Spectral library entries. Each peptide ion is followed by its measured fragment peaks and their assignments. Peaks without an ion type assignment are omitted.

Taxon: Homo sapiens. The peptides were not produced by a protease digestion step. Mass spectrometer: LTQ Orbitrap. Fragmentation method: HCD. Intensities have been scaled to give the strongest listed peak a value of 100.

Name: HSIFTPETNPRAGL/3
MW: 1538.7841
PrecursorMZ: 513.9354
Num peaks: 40
110.0711 32 imm H
120.0804 15 imm F
132.1015 5 y1
199.1071 21 int(TP)
201.1226 3 int(SI)
207.0869 4 b2-H2O
216.0970 9 int(TN)
225.0974 41 b2
227.1017 32 int(PE)
254.1600 6 int(PR)
257.1597 12 y5 2+
284.6461 5 b5-H2O 2+
293.6514 4 b5 2+
310.1384 15 int(TPE-H2O)
320.1700 8 b3-H2O
328.1488 8 int(TPE)
333.1723 6 b6-H2O 2+
338.1809 33 b3
382.2189 4 int(PRAG)
416.2602 6 y4
442.1918 4 int(PETN)
457.2542 11 a4
467.2389 5 b4-H2O
468.7469 30 y9-H2O 2+
477.7519 26 y9 2+
485.2491 47 b4
496.2889 7 y5-NH3
558.3021 10 a5
568.2861 91 b5-H2O
586.2967 71 b5
610.3287 5 y6-NH3
627.3554 55 y6
728.4030 100 y7
794.3786 5 b7-H2O
812.3918 20 b7
839.4343 22 y8-H2O
857.4451 26 y8
895.4279 8 b8-H2O
936.4877 11 y9-H2O
954.4971 26 y9
Est. probability: 99%

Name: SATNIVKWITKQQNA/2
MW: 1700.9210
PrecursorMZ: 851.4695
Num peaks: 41
131.0809 26 a2
159.0758 41 b2
159.0911 27 imm W
200.1386 19 int(NI-CO)
204.0967 24 y2
212.1386 22 int(TK-H2O)
216.0970 72 int(TN)
228.1332 21 int(NI)
230.1482 28 int(TK)
242.1121 32 b3-H2O
260.1227 34 b3
314.1453 30 y3-H2O
315.1282 19 y3-NH3
329.1794 24 int(TNI)
332.1549 25 y3
356.1538 68 b4-H2O
374.1656 89 b4
442.2018 37 y4-H2O
443.1866 20 y4-NH3
459.2560 61 a5
460.2125 26 y4
469.2386 41 b5-H2O
470.2227 34 b5-NH3
487.2485 100 b5
568.3082 24 b6-H2O
569.2936 25 b6-NH3
586.3178 38 b6
588.3086 68 y5
689.3539 62 y6
772.4290 21 y13 2+
802.4358 45 y7
842.4519 21 p-H2O 2+
842.9444 25 p-NH3 2+
843.4510 44 p-NH3 2+ isotope
900.4927 60 b8
971.4919 27 y8-NH3
988.5177 82 y8
1013.5772 54 b9
1099.5919 32 y9-NH3
1116.6094 62 y9
1215.6785 53 y10
Est. probability: 99%

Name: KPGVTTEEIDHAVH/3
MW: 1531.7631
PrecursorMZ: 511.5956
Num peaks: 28
110.0710 61 imm H
156.0762 100 y1
226.1539 24 b2
232.1228 19 y4 2+
254.1487 20 int(PGV)
255.1438 17 y2
289.6361 18 y5 2+
324.1280 14 int(DHA)
326.1812 21 y3
346.1780 15 y6 2+
423.1967 19 int(DHAV)
463.2393 30 y4
468.8928 28 y13 3+
505.5883 13 p-H2O 3+
505.9191 25 p-NH3 3+
576.2695 22 y10 2+
578.2643 41 y5
604.3005 22 b11 2+
639.8182 19 b12 2+
654.3121 14 y12 2+
691.3510 20 y6
702.8383 60 y13 2+
713.3795 34 b7
820.3918 18 y7
842.4217 43 b8
1050.4813 15 y9
1070.5287 15 b10
1151.5262 19 y10
Est. probability: 99%